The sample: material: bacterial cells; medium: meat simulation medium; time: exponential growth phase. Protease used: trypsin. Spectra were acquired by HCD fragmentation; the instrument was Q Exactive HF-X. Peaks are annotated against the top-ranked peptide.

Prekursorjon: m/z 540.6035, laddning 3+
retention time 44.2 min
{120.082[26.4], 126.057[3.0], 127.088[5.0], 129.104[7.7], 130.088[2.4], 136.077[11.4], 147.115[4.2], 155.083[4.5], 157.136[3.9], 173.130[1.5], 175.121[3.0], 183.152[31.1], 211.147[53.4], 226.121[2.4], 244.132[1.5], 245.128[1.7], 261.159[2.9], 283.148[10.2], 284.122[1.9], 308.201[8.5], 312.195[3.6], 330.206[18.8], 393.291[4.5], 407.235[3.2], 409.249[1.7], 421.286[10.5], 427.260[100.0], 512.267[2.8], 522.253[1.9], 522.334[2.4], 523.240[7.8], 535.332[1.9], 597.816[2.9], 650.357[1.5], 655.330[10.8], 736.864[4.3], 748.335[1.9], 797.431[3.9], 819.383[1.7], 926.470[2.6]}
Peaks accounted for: imm. F 120.082 | y1-H2O 129.104 | y1-NH3 130.088 | imm. Y 136.077 | y1 147.115 | y2-NH3 244.132 | y2 261.159 | a2 283.148 | y10++ 597.816 | y11++ 655.330 | y12++ 736.864
Matches: {"FYDFDRVDVTTNK": 0.90}
PTMs: none
Chemical formula: C73H106N18O24
Calculated monoisotopic mass: 1618.7627 Da
Error: +16.0 ppm
Intensity explained: 23%
Cleavages seen: 5 of 12
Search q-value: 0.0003
Source protein: Mannose-6-phosphate isomerase (KII88_09035, A0AB35G1C0)
Residues: 188-200
Organism: Leuconostoc gelidum
Stretches of unproven order: F4-T11